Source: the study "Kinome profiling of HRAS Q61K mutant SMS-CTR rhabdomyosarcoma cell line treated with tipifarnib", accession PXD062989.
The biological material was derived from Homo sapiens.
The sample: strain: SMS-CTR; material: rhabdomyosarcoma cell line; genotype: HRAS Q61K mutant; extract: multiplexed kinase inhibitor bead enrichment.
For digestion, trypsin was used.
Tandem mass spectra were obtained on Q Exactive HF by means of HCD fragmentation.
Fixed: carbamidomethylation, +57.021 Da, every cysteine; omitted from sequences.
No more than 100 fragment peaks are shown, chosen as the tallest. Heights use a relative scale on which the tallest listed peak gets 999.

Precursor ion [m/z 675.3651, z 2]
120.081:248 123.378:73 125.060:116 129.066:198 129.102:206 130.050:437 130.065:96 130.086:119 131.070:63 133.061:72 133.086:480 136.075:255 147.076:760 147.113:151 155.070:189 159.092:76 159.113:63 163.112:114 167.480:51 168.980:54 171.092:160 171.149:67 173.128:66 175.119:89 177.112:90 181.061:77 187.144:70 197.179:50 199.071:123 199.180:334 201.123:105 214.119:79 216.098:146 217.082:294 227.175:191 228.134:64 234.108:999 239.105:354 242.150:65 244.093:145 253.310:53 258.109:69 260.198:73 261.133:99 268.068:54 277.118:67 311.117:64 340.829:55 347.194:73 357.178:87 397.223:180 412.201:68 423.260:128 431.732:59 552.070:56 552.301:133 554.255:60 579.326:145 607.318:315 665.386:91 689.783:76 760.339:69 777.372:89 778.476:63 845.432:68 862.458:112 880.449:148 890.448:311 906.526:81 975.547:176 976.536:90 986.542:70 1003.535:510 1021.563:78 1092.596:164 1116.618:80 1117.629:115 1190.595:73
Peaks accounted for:
y1 +Q 147.076
y2 +S 234.108
y3 +L 347.194
b2 +LL 227.175
b5 +QDH 607.318
b7 +PW 890.448
b8 +L 1003.535
b9 +L 1116.618
y1-H2O 129.066
y1-NH3 130.050
y2-H2O 216.098
y2-NH3 217.082
y7-H2O 862.458
y7-H2O++ 431.732
a2 199.180
a5 579.326
internal LS-CO 173.128
internal LS 201.123
internal LQ 242.150
internal QD 244.093
internal LQD 357.178
internal PWL 397.223
imm(W) 159.092
Ranked matches:
1) LLQDHPWLLSQ (prob. 99%)
Mods: none; Precursor error: +1.3 ppm; Share of listed intensity explained: 49%; Bond coverage: 6 of 10; Taxon: Homo sapiens; Measured neutral mass: 1348.716 Da; Residues whose order the peaks leave open: Q3-H5, P6-W7